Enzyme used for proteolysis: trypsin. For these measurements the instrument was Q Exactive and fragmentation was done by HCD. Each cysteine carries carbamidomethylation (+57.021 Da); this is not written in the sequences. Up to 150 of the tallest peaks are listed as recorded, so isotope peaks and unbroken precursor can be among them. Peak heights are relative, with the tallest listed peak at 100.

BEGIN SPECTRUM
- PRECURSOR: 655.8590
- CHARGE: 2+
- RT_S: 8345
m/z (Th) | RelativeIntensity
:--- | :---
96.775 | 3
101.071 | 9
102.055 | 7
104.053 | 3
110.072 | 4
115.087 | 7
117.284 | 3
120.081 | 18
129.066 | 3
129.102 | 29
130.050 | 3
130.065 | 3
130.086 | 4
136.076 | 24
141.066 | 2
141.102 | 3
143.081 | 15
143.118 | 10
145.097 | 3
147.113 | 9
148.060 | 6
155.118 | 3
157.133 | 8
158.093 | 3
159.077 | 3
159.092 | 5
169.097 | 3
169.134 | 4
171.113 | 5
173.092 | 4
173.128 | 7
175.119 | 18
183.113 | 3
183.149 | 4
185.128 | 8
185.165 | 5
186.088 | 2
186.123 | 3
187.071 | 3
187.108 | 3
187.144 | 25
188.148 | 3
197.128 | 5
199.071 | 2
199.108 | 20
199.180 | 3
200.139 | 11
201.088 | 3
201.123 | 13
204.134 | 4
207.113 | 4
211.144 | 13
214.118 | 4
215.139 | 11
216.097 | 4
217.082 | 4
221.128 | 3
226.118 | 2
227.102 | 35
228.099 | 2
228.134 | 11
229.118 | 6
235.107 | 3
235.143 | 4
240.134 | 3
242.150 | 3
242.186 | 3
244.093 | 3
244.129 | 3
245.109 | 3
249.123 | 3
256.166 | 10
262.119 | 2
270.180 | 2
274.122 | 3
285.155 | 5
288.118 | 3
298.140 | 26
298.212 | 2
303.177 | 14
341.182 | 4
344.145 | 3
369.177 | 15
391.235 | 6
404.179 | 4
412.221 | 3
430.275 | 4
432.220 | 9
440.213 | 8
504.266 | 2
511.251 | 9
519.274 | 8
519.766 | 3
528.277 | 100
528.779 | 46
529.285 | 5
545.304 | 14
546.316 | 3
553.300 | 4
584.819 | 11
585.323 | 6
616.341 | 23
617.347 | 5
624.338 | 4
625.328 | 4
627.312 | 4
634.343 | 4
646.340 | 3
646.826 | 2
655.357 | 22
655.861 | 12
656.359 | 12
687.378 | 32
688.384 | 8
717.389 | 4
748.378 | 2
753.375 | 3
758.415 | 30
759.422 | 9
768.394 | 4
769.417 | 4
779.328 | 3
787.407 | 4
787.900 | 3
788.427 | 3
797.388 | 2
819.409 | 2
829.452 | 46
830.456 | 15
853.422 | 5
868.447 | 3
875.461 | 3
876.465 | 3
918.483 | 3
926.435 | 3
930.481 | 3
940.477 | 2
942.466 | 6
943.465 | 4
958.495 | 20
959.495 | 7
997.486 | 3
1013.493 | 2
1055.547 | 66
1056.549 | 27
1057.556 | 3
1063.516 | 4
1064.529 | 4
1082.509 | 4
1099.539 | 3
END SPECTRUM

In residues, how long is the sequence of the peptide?
A total of 13 residues.

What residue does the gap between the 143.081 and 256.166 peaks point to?
Gap 113.085: leucine or isoleucine (L/I), residue mass 113.084.

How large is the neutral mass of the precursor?
The m/z less the proton mass (1.00728), all multiplied by 2, is 1309.703 Da.

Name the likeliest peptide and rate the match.
AALPEAAAALEQR
Confidence: very high
Not ruled out: -

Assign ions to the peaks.
101.07 (imm(Q)), 102.06 (imm(E)), 115.09 (a2), 143.08 (b2), 157.13 (internal-AL-CO), 158.09 (y1-NH3), 173.09 (internal-EA-CO), 175.12 (y1), 183.15 (internal-LP-CO), 185.13 (internal-AL), 199.11 (internal-PE-CO), 201.09 (internal-EA), 211.14 (internal-LP), 214.12 (internal-AAA), 227.10 (internal-PE), 256.17 (b3), 285.16 (internal-AAAA), 298.14 (internal-PEA), 303.18 (y2), 369.18 (internal-PEAA), 432.22 (y3), 440.21 (internal-PEAAA), 511.25 (internal-PEAAAA), 519.27 (y10-H2O²⁺), 519.77 (y10-NH3²⁺), 528.28 (y10²⁺), 528.78 (y10²⁺ 13C), 529.29 (y10²⁺ 13C2), 545.30 (y4), 553.30 (b6), 584.82 (y11²⁺), 585.32 (y11²⁺ 13C), 616.34 (y5), 617.35 (y5 13C), 624.34 (b7), 655.86 (precursor²⁺), 656.36 (precursor²⁺ 13C), 687.38 (y6), 688.38 (y6 13C), 758.42 (y7), 759.42 (y7 13C), 829.45 (y8), 830.46 (y8 13C), 940.48 (y9-H2O), 958.50 (y9), 959.50 (y9 13C), 1055.55 (y10), 1056.55 (y10 13C), 1057.56 (y10 13C2)

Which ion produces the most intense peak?
The annotation at m/z 528.277 is y10²⁺, which stands for the last 10 residues (PEAAAALEQR), charge 2+.

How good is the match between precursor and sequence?
The calculated value is m/z 655.8568, and the resulting error is +3.4 ppm.

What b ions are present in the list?
b2, b3, b6 and b7.